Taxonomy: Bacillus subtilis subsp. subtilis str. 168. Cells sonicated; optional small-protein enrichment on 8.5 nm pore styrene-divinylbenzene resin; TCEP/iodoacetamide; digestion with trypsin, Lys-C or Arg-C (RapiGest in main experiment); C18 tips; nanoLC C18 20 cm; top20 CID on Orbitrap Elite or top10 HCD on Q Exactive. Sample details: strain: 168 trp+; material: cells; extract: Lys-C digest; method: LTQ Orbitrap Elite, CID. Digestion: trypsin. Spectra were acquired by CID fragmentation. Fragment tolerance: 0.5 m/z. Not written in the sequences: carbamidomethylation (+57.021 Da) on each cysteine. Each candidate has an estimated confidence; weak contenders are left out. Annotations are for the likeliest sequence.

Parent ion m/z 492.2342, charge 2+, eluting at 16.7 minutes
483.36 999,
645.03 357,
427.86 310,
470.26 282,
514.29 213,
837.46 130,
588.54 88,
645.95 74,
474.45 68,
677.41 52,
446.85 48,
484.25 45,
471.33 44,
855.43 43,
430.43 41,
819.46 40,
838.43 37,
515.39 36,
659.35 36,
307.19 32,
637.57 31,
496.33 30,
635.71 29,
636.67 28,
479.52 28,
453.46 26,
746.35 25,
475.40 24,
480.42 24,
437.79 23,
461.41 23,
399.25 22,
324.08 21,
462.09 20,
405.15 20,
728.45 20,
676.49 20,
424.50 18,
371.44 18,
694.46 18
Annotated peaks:
- 307.19: y2 +CK
- 470.26: y3 +Y
- 427.86: y6++ +LRD
- 399.25: b3 +ELR
- 514.29: b4 +D
- 677.41: b5 +Y
- 496.33: b4-H2O
- 659.35: b5-H2O
- 819.46: b6-H2O
- 837.46: b6 or y6-NH3
- 483.36: precursor-H2O++
- 471.33: y3 13C
- 515.39: b4 13C
Match: ELRDYCK
ID confidence: 99%
PTMs: only the fixed ones
Elemental formula: C41H66N12O14S
Calculated monoisotopic mass: 982.4542 Da
Protein match: Glyoxal reductase (yvgN, O32210)
Location: 174-180
Organism: Bacillus subtilis
Precursor neutral mass: 982.454 Da